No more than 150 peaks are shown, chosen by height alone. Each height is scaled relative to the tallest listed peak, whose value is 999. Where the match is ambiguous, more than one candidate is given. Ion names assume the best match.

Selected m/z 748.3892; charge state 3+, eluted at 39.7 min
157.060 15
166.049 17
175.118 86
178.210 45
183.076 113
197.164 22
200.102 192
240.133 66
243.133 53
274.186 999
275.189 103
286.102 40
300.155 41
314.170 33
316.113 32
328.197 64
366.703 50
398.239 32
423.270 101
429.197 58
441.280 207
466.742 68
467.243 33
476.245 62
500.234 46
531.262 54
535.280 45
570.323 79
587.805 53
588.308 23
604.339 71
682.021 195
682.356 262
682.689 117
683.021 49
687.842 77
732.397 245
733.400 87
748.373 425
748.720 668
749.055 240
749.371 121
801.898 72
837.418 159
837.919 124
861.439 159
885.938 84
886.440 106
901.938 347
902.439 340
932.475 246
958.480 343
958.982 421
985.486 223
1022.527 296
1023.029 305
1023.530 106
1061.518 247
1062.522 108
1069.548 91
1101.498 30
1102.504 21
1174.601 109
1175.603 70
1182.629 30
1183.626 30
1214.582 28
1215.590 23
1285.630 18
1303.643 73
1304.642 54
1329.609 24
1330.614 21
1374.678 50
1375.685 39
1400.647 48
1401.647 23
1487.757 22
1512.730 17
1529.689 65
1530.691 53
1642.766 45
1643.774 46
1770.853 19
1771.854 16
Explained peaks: 175.118 [y1 +R] | 274.186 [y2 +V] | 476.245 [y4 +SD] | 604.339 [y5 +K] | 732.397 [y7 +GA] | 366.703 [y7 2+] | 861.439 [y8 +E] | 932.475 [y9 +A] | 466.742 [y9 2+] | 1061.518 [y10 +E] | 531.262 [y10 2+] | 1174.601 [y11 +L] | 587.805 [y11 2+] | 1303.643 [y12 +E] | 1374.678 [y13 +A] | 687.842 [y13 2+] | 1487.757 [y14 +L] | 801.898 [y15 2+ +D] | 837.418 [y16 2+ +A] | 901.938 [y17 2+ +E] | 958.480 [y18 2+ +L] | 1022.527 [y19 2+ +K] | 682.021 [y19 3+] | 200.102 [b2 +AQ] | 328.197 [b3 +K] | 441.280 [b4 +L] | 570.323 [b5 +E] | 1069.548 [b10] | 535.280 [b10 2+] | 1182.629 [b11 +L] | 985.486 [b19 2+] | 1285.630 [y12-H2O] | 183.076 [b2-NH3] | 423.270 [b4-H2O] | 243.133 [int. LE] | 300.155 [int. ADL] | 314.170 [int. LEA] | 316.113 [int. EAD] | 429.197 [int. LEAD] | 275.189 [y2 M+1] | 467.243 [y9 2+ M+1] | 588.308 [y11 2+ M+1] | 682.356 [y19 3+ M+1] | 682.689 [y19 3+ M+2] | 683.021 [y19 3+ M+3] | 733.400 [y7 M+1] | 837.919 [y16 2+ M+1] | 902.439 [y17 2+ M+1] | 958.982 [y18 2+ M+1] | 1023.029 [y19 2+ M+1] | 1023.530 [y19 2+ M+2] | 1062.522 [y10 M+1] | 1175.603 [y11 M+1] | 1183.626 [b11 M+1] | 1304.642 [y12 M+1] | 1375.685 [y13 M+1]
Candidate: AQKLEADLAELEAEGAKSDVR [near certain]
Modified residues: none; Elemental formula: C94H159N27O36; Theoretical neutral mass: 2242.1441 Da; Share of listed intensity explained: 76%; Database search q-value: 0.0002

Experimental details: Sample species: Mycolicibacterium smegmatis. The sample: material: cells; genotype: CarD-FLAG; treatment: anhydrotetracycline induction; dose: 1 ng/mL anhydrotetracycline; time: exponential phase (6 h); medium: Middlebrook 7H9 with 0.2% glycerol and 0.05% Tween 80; extract: anti-FLAG immunoprecipitation eluate. Digestion protease: trypsin. Peptides were fragmented with HCD and the spectra were recorded on Orbitrap Fusion Lumos.